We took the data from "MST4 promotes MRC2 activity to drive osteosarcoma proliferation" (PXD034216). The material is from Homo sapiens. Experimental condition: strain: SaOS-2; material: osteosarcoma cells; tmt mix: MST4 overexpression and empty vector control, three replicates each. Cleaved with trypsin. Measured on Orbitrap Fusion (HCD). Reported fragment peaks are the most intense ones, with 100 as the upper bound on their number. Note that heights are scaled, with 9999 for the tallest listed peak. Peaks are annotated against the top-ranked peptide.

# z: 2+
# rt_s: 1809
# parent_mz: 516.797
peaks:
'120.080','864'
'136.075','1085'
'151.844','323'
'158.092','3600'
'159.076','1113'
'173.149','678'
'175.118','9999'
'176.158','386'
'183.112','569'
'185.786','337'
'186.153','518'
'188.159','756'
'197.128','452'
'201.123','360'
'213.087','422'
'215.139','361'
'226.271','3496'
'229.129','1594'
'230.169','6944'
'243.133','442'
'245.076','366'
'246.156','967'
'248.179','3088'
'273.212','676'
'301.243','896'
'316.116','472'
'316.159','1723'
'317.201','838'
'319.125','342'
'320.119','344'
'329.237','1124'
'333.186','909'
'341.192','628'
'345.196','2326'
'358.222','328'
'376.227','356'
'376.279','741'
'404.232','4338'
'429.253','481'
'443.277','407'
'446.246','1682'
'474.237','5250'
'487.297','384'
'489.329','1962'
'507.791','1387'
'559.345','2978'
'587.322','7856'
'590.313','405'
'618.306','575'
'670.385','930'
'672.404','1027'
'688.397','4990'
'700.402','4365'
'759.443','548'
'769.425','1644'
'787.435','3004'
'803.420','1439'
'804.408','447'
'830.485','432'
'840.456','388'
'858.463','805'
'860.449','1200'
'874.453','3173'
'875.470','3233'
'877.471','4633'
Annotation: y1 (175.118), y2 (246.156), y3 (333.186), y6 (688.397), b1 (345.196), b2 (474.237), b3 (587.322), b4 (700.402), b5 (787.435), b6 (858.463), y1-NH3 (158.092), y2-NH3 (229.129), y3-NH3 (316.159), y6-H2O (670.385), b5-H2O (769.425), b6-H2O (840.456), a1 (317.201), a2 (446.246), a5 (759.443), precursor-H2O++ (507.791), int SA (159.076), int LS-H2O (183.112), int LS (201.123), int EL-CO (215.139), int EL (243.133), whole tag (230.169)
Best candidate: (+229.16)-DELLSAR
Assignment confidence: 99%
Bonds covered: 6 of 6; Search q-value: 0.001; From protein: Sarcolemmal membrane-associated protein (SLMAP, Q14BN4); Protein's organism: Homo sapiens; Stretches of unproven order: none